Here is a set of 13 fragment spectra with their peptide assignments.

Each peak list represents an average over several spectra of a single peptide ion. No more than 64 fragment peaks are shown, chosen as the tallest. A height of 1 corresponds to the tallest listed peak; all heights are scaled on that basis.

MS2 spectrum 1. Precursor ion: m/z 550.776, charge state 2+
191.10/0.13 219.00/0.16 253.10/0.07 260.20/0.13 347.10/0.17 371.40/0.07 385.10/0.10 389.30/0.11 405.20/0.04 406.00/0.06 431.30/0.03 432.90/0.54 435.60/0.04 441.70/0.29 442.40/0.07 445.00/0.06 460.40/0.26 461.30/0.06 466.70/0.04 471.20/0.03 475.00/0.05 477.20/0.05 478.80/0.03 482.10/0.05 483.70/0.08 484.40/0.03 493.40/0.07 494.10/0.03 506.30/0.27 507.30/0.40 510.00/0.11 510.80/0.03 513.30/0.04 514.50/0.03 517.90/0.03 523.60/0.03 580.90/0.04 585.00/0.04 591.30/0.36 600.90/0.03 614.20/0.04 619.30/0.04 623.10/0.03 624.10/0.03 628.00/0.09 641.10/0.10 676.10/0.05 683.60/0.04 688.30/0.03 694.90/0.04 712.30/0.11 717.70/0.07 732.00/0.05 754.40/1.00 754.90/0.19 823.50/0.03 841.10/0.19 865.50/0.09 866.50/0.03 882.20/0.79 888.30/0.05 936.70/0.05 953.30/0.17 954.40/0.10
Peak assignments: [(754.40, "y6"), (882.20, "y7"), (432.90, "y7-H2O^2+"), (591.30, "y5"), (441.70, "y7^2+"), (460.40, "y4"), (841.10, "b7"), (347.10, "b3"), (953.30, "y8"), (219.00, "b2"), (191.10, "a2"), (260.20, "y2"), (510.00, "b4"), (712.30, "b6"), (389.30, "y3"), (641.10, "b5"), (865.50, "y7-NH3"), (461.30, "y4 isotope"), (624.10, "b5-NH3"), (866.50, "y7-NH3 isotope")]
Peptide: FAQYMAELK (0.99)
Molecular formula: C51H77N11O14S

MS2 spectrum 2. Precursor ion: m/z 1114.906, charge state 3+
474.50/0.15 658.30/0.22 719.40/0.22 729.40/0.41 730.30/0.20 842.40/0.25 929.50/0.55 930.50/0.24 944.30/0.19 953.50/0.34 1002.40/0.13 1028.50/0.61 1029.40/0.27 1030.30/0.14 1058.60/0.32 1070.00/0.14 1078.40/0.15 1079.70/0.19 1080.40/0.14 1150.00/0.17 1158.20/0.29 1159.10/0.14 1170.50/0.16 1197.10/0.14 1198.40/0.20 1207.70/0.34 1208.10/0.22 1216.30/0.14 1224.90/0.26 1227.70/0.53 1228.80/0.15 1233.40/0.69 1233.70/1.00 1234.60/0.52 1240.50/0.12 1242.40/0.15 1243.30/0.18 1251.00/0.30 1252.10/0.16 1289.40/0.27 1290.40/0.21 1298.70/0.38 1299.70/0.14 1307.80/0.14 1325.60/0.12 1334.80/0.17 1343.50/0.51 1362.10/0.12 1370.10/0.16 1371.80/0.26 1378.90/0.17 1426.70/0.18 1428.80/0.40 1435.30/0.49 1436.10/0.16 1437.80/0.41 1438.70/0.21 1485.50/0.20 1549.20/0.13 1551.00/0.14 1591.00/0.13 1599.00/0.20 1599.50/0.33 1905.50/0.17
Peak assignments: [(1233.70, "y26^2+"), (1028.50, "y10"), (929.50, "y9"), (1227.70, "y13"), (1343.50, "b27^2+"), (1435.30, "b29^2+"), (729.40, "y7"), (1437.80, "y15"), (1428.80, "y29^2+"), (1207.70, "b24^2+"), (953.50, "b18^2+"), (1058.60, "b20^2+"), (1251.00, "b25^2+"), (1158.20, "b23^2+"), (1029.40, "y10 isotope"), (1371.80, "y28^2+"), (842.40, "y8"), (930.50, "y9 isotope"), (658.30, "y6"), (719.40, "y15^2+"), (1438.70, "y15 isotope"), (1599.00, "b32^2+ or y32-NH3^2+"), (1485.50, "y30^2+"), (1378.90, "b28^2+"), (1370.10, "b28-NH3^2+ or b28-H2O^2+"), (1078.40, "b21-NH3^2+ or b21-H2O^2+"), (1228.80, "y13 isotope"), (1307.80, "b26^2+"), (1551.00, "y31^2+"), (1002.40, "b19^2+"), (1549.20, "b31^2+")]
Peptide: EIMLNFEPGTHGSTYGGNPLGAAVSIAALEVVK (0.99)
Molecular formula: C149H236N38O47S

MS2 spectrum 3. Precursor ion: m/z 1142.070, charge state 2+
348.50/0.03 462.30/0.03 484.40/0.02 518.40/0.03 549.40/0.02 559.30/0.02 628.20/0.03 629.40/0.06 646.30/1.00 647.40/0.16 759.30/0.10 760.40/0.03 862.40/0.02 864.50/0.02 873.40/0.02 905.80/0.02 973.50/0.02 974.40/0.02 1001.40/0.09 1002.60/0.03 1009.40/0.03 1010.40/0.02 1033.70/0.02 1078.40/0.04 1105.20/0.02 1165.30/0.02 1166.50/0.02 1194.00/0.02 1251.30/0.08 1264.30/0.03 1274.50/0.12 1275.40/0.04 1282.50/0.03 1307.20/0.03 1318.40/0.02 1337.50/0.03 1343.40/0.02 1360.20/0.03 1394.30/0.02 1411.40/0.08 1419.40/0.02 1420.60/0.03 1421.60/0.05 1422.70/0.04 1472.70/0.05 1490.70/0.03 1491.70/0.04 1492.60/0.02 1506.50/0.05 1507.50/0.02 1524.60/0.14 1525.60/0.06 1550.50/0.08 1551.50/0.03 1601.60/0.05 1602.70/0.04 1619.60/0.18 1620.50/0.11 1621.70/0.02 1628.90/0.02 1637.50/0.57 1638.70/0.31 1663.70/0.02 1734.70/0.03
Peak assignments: [(646.30, "y6"), (1637.50, "b14"), (1638.70, "b14 isotope"), (1619.60, "b14-H2O"), (647.40, "y6 isotope"), (1524.60, "b13"), (1274.50, "y11"), (1620.50, "b14-H2O isotope"), (759.30, "y7"), (1001.40, "y9"), (1550.50, "y13"), (1411.40, "b12"), (1525.60, "b13 isotope"), (1421.60, "y12"), (1422.70, "y12 isotope"), (1275.40, "y11 isotope"), (1002.60, "y9 isotope"), (1009.40, "b9"), (628.20, "y6-H2O"), (1282.50, "b11"), (1551.50, "y13 isotope"), (760.40, "y7 isotope"), (462.30, "y4"), (1663.70, "y14"), (862.40, "b8"), (1010.40, "b9 isotope")]
Peptide: FATTQALEFC[+57.0215]IELIPSNSNK (0.99)
Molecular formula: C101H159N25O33S

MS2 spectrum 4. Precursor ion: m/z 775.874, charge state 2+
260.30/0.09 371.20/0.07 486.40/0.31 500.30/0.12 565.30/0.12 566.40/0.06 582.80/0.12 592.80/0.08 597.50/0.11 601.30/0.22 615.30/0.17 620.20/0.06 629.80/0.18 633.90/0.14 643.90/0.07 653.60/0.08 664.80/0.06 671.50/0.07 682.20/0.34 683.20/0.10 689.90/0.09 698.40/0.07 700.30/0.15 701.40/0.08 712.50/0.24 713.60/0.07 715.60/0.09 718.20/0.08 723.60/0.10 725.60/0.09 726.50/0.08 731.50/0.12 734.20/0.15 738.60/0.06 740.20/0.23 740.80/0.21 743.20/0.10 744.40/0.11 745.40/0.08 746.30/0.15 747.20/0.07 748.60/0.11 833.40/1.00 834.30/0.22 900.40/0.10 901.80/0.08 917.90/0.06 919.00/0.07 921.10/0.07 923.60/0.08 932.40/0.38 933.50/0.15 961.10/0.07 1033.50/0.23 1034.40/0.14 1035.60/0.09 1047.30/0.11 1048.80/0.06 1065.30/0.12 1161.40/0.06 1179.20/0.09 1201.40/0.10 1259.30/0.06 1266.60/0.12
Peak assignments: [(833.40, "y7"), (932.40, "y8"), (486.40, "y4"), (1033.50, "y9"), (834.30, "y7 isotope"), (601.30, "b6-H2O or y11^2+"), (629.80, "y12^2+"), (615.30, "y5"), (933.50, "y8 isotope"), (700.30, "b7-H2O"), (746.30, "y6"), (1034.40, "y9 isotope"), (1065.30, "b10"), (260.30, "y2"), (718.20, "b7"), (701.40, "b7-H2O isotope"), (371.20, "y3-H2O"), (747.20, "y6 isotope")]
Peptide: EYGPATVSMEPEIK (0.99)
Molecular formula: C68H107N15O24S

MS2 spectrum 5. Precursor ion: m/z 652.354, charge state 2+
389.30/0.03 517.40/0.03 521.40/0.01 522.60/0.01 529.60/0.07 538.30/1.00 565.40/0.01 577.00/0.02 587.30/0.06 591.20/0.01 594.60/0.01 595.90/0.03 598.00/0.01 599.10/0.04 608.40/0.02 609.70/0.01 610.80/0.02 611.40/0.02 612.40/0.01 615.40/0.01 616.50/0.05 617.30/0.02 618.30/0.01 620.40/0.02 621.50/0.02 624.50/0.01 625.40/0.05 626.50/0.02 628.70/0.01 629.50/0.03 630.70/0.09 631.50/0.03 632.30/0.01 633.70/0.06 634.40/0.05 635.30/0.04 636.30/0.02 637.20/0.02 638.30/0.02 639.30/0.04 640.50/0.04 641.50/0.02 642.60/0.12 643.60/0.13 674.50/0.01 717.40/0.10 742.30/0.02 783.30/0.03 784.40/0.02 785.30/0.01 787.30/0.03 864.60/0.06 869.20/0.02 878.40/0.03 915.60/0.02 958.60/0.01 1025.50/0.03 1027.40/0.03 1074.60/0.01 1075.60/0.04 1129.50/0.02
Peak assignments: [(538.30, "y9^2+"), (643.60, "p-H2O^2+"), (717.40, "y6"), (864.60, "y7"), (587.30, "b5"), (1075.60, "y9"), (389.30, "y3"), (595.90, "y10^2+"), (517.40, "y4"), (787.30, "b7"), (1129.50, "b10")]
Peptide: IDPNFSLQTLR (0.99)
Molecular formula: C58H94N16O18

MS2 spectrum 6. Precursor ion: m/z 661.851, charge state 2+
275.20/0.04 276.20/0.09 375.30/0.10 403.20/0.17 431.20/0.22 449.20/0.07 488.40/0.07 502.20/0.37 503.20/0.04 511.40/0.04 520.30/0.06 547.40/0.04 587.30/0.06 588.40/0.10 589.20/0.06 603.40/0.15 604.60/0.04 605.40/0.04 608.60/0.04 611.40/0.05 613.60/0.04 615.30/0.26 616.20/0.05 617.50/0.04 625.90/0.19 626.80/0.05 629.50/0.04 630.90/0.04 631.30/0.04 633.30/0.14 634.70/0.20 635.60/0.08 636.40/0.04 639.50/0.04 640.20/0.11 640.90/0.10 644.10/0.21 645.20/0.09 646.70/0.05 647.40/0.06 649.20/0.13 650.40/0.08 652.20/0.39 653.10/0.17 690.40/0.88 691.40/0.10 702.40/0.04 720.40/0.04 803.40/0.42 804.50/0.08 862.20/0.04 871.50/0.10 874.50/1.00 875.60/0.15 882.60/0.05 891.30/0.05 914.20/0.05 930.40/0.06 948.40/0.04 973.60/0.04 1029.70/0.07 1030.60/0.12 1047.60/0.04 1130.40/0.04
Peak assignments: [(874.50, "y8"), (690.40, "y6"), (803.40, "y7"), (502.20, "b5-H2O"), (615.30, "b6-H2O"), (431.20, "b4-H2O"), (603.40, "y5"), (875.60, "y8 isotope"), (633.30, "b6"), (1030.60, "y10"), (691.40, "y6 isotope"), (588.40, "y11-H2O^2+"), (375.30, "y3"), (276.20, "y2"), (804.50, "y7 isotope"), (449.20, "b4"), (488.40, "y4"), (930.40, "b9-H2O"), (520.30, "b5"), (616.20, "b6-H2O isotope"), (720.40, "b7"), (1047.60, "b10"), (275.20, "b2-H2O"), (702.40, "b7-H2O"), (973.60, "y9"), (948.40, "b9"), (604.60, "y5 isotope")]
Peptide: EYGVAISDIVTR (0.99)
Molecular formula: C58H95N15O20

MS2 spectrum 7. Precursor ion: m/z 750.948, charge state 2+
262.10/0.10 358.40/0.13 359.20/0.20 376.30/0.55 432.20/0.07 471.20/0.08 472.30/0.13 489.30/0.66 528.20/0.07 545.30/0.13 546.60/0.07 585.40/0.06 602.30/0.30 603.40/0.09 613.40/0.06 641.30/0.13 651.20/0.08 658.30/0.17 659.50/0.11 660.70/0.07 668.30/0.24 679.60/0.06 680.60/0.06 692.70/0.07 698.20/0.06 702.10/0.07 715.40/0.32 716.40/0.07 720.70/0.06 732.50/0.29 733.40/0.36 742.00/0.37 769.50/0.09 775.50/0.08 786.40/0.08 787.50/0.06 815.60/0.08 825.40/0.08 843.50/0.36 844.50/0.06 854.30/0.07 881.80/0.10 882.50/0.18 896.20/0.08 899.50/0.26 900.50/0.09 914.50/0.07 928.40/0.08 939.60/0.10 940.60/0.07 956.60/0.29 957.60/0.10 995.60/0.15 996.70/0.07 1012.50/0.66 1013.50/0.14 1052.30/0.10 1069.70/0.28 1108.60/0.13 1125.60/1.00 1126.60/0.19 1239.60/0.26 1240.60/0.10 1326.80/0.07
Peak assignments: [(1125.60, "b10"), (489.30, "y4"), (1012.50, "b9"), (376.30, "y3"), (742.00, "p-H2O^2+"), (843.50, "y7"), (715.40, "y6"), (602.30, "y5"), (956.60, "y8"), (1069.70, "y9"), (899.50, "b8"), (1239.60, "b11"), (359.20, "y3-NH3"), (1126.60, "b10 isotope"), (882.50, "b8-NH3"), (658.30, "b6"), (995.60, "b9-NH3"), (1013.50, "b9 isotope"), (545.30, "b5"), (358.40, "y6^2+"), (1108.60, "b10-NH3"), (641.30, "b6-NH3"), (472.30, "y4-NH3"), (1240.60, "b11 isotope"), (262.10, "y2"), (939.60, "y8-NH3"), (957.60, "y8 isotope"), (769.50, "b7-NH3"), (900.50, "b8 isotope"), (603.40, "y5 isotope"), (825.40, "y7-H2O"), (471.20, "y4-H2O"), (786.40, "b7"), (528.20, "b5-NH3"), (432.20, "b4"), (940.60, "y8-NH3 isotope"), (996.70, "b9-NH3 isotope"), (716.40, "y6 isotope"), (1326.80, "b12"), (844.50, "y7 isotope")]
Peptide: FANVLLQIILNSR (0.99)
Molecular formula: C69H117N19O18

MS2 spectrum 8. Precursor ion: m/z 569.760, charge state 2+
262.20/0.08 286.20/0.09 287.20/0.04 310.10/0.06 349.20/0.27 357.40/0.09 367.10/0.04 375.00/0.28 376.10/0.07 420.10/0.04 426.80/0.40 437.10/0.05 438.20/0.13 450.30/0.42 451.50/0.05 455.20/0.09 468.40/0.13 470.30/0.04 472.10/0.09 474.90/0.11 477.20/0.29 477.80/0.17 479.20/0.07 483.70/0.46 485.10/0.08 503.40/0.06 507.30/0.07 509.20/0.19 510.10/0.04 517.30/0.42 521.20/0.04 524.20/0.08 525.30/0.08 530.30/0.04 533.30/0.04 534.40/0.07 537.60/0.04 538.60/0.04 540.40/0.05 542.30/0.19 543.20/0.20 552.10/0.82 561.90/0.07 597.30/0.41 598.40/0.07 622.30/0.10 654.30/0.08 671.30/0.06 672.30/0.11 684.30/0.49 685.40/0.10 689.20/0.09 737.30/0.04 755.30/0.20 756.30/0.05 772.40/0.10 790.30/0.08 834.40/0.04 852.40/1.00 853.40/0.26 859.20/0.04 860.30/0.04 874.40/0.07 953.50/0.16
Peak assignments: [(852.40, "y8"), (684.30, "y6"), (483.70, "y9^2+"), (450.30, "y4"), (597.30, "y5"), (426.80, "y8^2+"), (349.20, "y3"), (853.40, "y8 isotope"), (755.30, "y7"), (542.30, "b6"), (438.20, "b5-NH3"), (474.90, "y9-H2O^2+"), (672.30, "b7-NH3"), (685.40, "y6 isotope"), (772.40, "b8-H2O"), (689.20, "b7"), (455.20, "b5"), (524.20, "b6-H2O"), (262.20, "y2"), (790.30, "b8"), (598.40, "y5 isotope"), (671.30, "b7-H2O"), (756.30, "y7 isotope"), (437.10, "b5-H2O"), (737.30, "y7-H2O"), (834.40, "y8-H2O"), (367.10, "b4-NH3")]
Peptide: GDNPASFTSSR (0.99)
Molecular formula: C46H71N15O19

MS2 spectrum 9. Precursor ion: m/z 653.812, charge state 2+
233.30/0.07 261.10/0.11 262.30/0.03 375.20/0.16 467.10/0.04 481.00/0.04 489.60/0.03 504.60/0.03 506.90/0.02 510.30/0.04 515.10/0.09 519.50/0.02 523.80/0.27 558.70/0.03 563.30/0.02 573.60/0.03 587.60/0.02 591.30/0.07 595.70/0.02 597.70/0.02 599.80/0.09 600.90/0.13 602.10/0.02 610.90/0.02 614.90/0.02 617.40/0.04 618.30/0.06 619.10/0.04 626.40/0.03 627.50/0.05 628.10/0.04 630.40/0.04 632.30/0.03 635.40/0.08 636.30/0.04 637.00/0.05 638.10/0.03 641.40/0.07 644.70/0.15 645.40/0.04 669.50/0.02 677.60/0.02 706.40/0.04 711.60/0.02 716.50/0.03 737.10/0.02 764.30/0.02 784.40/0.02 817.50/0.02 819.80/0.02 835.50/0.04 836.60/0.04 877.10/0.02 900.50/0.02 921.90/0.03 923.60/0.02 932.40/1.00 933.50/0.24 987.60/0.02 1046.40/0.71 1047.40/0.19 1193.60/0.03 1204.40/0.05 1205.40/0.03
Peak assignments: [(932.40, "y8"), (1046.40, "y9"), (523.80, "y9^2+"), (933.50, "y8 isotope"), (1047.40, "y9 isotope"), (375.20, "b3"), (644.70, "p-H2O^2+"), (261.10, "b2"), (591.30, "y5"), (233.30, "a2"), (835.50, "y7"), (706.40, "y6"), (716.50, "b6"), (1193.60, "y10")]
Peptide: IFNPEDSDLEK (0.99)
Molecular formula: C57H87N13O22

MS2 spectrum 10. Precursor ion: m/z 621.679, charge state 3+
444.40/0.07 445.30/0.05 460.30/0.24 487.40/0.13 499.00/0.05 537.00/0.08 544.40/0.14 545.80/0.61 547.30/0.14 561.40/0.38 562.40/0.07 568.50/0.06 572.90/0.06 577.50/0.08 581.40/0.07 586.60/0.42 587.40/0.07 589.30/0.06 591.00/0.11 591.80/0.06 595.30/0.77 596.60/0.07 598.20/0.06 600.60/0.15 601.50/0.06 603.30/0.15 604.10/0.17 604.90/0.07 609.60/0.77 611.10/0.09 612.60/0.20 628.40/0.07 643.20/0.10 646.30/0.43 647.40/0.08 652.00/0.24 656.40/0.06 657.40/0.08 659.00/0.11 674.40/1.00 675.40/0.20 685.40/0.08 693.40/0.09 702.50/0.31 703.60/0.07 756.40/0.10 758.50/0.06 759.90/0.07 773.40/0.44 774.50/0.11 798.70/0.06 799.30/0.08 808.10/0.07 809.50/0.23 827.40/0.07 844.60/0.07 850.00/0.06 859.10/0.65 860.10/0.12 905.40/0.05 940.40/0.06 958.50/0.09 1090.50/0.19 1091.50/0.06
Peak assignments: [(674.40, "y6"), (595.30, "b12^2+"), (609.60, "y12^2+"), (859.10, "b17^2+"), (545.80, "b11^2+"), (773.40, "y7"), (646.30, "b6"), (586.60, "b12-H2O^2+"), (561.40, "y5"), (702.50, "b14^2+"), (652.00, "b13^2+"), (460.30, "y4"), (809.50, "b16^2+"), (675.40, "y6 isotope"), (1090.50, "b11"), (547.30, "b5"), (659.00, "y13^2+"), (774.50, "y7 isotope"), (756.40, "y7-NH3"), (958.50, "y9"), (693.40, "b14-H2O^2+"), (657.40, "y6-NH3"), (647.40, "b6 isotope"), (537.00, "b11-H2O^2+"), (628.40, "b6-H2O"), (844.60, "y8"), (759.90, "b15^2+"), (808.10, "y16^2+"), (562.40, "y5 isotope"), (656.40, "y6-H2O"), (758.50, "y15^2+"), (1091.50, "b11 isotope"), (905.40, "b9")]
Peptide: FTVAQVSTANAVLTDVVK (0.99)
Molecular formula: C83H139N21O27

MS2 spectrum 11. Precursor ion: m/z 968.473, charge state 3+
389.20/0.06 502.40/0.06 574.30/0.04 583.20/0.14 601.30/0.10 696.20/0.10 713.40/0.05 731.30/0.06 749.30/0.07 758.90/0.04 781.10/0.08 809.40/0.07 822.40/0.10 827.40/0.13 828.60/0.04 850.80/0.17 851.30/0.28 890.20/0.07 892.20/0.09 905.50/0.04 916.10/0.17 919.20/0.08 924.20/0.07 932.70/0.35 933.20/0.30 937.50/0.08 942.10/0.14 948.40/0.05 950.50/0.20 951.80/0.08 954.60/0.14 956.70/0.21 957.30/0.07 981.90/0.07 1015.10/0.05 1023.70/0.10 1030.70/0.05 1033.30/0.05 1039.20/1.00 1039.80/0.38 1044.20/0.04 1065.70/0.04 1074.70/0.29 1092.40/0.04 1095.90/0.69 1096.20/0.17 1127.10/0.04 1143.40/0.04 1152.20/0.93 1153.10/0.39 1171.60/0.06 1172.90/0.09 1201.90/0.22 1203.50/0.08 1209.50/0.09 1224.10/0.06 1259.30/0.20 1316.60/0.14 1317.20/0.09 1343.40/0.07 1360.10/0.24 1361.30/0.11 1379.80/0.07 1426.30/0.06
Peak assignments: [(1039.20, "y18^2+"), (1152.20, "y20^2+"), (1095.90, "y19^2+"), (932.70, "y16^2+"), (851.30, "y15^2+"), (1360.10, "y24^2+"), (1201.90, "y21^2+"), (1259.30, "y22^2+"), (1316.60, "y23^2+"), (583.20, "b6-H2O"), (827.40, "b8"), (601.30, "b6"), (822.40, "y14^2+"), (1203.50, "b11"), (981.90, "y17^2+"), (809.40, "b8-H2O"), (389.20, "y3"), (502.40, "b5"), (713.40, "y12^2+"), (828.60, "b8 isotope"), (574.30, "y5-NH3")]
Peptide: ALSDDVLINVYGFAVEDHPEQSDTLR (0.99)
Molecular formula: C127H195N33O45

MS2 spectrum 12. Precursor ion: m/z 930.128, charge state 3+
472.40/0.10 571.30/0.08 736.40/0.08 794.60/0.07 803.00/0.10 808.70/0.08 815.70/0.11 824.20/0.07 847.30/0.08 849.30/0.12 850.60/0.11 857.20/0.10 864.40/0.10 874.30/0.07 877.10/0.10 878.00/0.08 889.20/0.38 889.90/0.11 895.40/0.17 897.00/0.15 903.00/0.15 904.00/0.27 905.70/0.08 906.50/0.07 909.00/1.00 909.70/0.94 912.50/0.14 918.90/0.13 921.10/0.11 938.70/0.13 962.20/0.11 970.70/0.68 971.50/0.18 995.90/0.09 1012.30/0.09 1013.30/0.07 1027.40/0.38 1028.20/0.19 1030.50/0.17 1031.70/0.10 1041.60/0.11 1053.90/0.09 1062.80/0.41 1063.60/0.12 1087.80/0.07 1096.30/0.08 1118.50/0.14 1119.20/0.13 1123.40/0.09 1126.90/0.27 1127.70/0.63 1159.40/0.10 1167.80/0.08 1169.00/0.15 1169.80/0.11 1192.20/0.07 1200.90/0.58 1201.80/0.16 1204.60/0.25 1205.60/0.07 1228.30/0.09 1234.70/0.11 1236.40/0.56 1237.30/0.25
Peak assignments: [(970.70, "y16^2+"), (1200.90, "y20^2+"), (1236.40, "y21^2+"), (1062.80, "y18^2+"), (889.20, "y15^2+"), (1027.40, "y17^2+"), (849.30, "b8"), (1041.60, "y9"), (1234.70, "b21^2+"), (815.70, "y14^2+"), (1159.40, "b10"), (1012.30, "b9"), (736.40, "b7"), (571.30, "y5"), (1013.30, "b9 isotope"), (874.30, "b15^2+")]
Peptide: FGIAM[+15.9949]EAIYFTM[+15.9949]LNLVENQIHSSK (0.90)
Molecular formula: C125H194N30O38S2

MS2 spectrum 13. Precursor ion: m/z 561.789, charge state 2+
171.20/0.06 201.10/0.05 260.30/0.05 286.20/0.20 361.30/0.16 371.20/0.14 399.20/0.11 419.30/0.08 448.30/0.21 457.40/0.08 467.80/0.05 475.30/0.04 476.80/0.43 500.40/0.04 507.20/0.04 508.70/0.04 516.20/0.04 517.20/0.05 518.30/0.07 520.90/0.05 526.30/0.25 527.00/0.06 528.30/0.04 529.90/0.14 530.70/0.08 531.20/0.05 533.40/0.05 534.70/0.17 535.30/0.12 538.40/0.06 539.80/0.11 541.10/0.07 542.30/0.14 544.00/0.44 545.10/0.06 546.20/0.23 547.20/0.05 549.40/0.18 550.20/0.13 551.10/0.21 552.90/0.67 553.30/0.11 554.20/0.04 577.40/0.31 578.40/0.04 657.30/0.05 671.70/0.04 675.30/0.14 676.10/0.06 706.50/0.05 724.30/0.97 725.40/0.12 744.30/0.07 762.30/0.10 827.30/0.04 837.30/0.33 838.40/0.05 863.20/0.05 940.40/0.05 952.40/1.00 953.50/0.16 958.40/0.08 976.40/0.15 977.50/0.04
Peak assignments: [(952.40, "y8"), (724.30, "y6"), (552.90, "p-H2O^2+"), (476.80, "y8^2+"), (837.30, "y7"), (577.40, "y5"), (546.20, "b5"), (448.30, "y4"), (286.20, "b3"), (953.50, "y8 isotope"), (361.30, "y3"), (976.40, "b9"), (371.20, "a4"), (675.30, "b6"), (725.40, "y6 isotope"), (399.20, "b4"), (762.30, "b7"), (958.40, "b9-H2O"), (419.30, "y7^2+"), (744.30, "b7-H2O"), (518.30, "a5"), (171.20, "b2"), (838.40, "y7 isotope"), (547.20, "b5 isotope"), (657.30, "b6-H2O"), (533.40, "y9^2+"), (260.30, "y2"), (528.30, "b5-H2O"), (578.40, "y5 isotope"), (977.50, "b9 isotope")]
Peptide: GLDIM[+15.9949]ESTLK (0.99)
Molecular formula: C47H83N11O18S

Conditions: Taxon: Schizosaccharomyces pombe. The fragments were produced by CID. Low-resolution MS/MS; allow 0.5 m/z on fragment masses.